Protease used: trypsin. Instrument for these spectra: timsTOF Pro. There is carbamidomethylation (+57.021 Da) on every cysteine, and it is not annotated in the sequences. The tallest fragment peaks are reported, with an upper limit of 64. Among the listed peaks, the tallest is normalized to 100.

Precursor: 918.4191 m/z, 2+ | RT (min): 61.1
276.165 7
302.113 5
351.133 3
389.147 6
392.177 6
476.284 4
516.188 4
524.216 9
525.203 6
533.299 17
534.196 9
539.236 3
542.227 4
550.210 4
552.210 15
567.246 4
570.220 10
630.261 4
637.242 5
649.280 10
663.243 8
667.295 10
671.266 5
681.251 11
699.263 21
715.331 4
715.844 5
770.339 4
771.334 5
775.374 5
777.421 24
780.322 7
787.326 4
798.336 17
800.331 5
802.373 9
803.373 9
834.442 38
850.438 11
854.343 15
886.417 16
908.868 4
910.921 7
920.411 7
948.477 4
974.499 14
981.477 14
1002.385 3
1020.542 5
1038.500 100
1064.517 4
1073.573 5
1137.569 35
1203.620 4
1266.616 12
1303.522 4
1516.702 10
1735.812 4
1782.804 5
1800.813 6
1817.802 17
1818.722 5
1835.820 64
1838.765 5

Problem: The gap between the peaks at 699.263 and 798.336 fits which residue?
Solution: Gap: 99.073 | Match: valine (V) | Residue mass: 99.068

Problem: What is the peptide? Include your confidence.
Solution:
1. MTSSYEVGM(ox)GPFGSITR: 0.99

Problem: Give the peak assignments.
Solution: 276.165 y(2) | 476.284 y(4) | 533.299 y(5) | 777.421 y(7) | 834.442 y(8) | 981.477 y(9) | 1038.500 y(10) | 1137.569 y(11) | 1266.616 y(12) | 715.331 y(13)++ | 1516.702 y(14) | 802.373 y(15)++ | 570.220 b(5) | 699.263 b(6) | 798.336 b(7) | 1002.385 b(9) | 1303.522 b(12) | 974.499 y(10)-CH4SO | 1073.573 y(11)-CH4SO | 302.113 b(3)-H2O | 389.147 b(4)-H2O | 552.210 b(5)-H2O | 681.251 b(6)-H2O | 780.322 b(7)-H2O | 542.227 a(5) | 671.266 a(6) | 770.339 a(7) | 886.417 prec-CH4SO++ | 1835.820 prec | 392.177 internal YEV

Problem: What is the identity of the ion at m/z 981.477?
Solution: Peak at m/z 981.477, assigned y(9): the last 9 residues (MGPFGSITR), charge 1+.

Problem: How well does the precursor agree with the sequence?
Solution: m/z calculated: 918.4188. Resulting error: +0.4 ppm.

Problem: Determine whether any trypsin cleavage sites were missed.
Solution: Missed cleavages: none.